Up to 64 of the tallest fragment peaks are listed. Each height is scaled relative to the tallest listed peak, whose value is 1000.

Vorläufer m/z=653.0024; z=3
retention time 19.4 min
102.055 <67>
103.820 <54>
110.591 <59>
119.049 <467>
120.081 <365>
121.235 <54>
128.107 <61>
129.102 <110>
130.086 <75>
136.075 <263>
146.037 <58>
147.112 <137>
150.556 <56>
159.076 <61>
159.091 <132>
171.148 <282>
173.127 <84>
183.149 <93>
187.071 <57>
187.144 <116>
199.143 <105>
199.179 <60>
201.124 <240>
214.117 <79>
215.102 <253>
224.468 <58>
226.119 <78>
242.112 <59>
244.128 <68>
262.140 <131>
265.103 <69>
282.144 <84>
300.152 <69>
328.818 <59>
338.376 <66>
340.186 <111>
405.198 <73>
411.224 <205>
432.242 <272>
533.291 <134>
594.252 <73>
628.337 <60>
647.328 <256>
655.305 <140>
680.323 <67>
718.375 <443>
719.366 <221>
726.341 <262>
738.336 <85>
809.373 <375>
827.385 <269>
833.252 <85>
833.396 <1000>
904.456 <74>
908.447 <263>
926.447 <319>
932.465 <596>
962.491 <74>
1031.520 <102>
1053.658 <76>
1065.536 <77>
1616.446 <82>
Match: APIEWETVVVDANTGIS[+27.9949]K 90%
Chemical formula: C87H137N21O30 | Calculated monoisotopic mass: 1955.9840 Da | Precursor mass error: +0.7 ppm | Intensity explained: 66% | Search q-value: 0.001 | Source protein: Isocitrate dehydrogenase [NAD] regulatory subunit A, mitochondrial (idhA, Q55BI2) | Taxon: Dictyostelium discoideum | Residues the ladder does not order: A1-E4, W5-E6, G15-I16
Fragment assignments: [(147.112, "y1 +K"), (262.140, "y2 +S[+27.9949]"), (432.242, "y4 +GI"), (533.291, "y5 +T"), (647.328, "y6 +N"), (718.375, "y7 +A"), (833.396, "y8 +D"), (932.465, "y9 +V"), (1031.520, "y10 +V"), (411.224, "b4"), (726.341, "b6 +WE"), (827.385, "b7 +T"), (926.447, "b8 +V"), (129.102, "y1-H2O"), (130.086, "y1-NH3"), (244.128, "y2-H2O"), (809.373, "b7-H2O"), (908.447, "b8-H2O"), (159.076, "int. TG"), (171.148, "int. VV-CO"), (173.127, "int. TV-CO"), (187.071, "int. DA"), (199.143, "int. VV"), (201.124, "int. TV"), (215.102, "int. VD"), (340.186, "int. PIE"), (655.305, "int. PIEWE"), (102.055, "immonium E"), (159.091, "immonium W")]

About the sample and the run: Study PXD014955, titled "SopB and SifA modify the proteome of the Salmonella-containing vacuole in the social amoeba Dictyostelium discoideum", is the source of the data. The study covers Dictyostelium discoideum and Salmonella enterica subsp. enterica serovar Typhimurium str. 14028S. The study asks how the Salmonella Typhimurium effectors SopB and SifA remodel the Salmonella-containing vacuole in the amoeba Dictyostelium discoideum. Fractions enriched in the vacuoles were isolated from amoebae infected with wild-type, sopB or sifA bacteria and analysed by gel-fractionated shotgun proteomics. Sample details: fraction: gel slice 7. Proteolysis was carried out with trypsin. Run on Q Exactive, fragmented with HCD.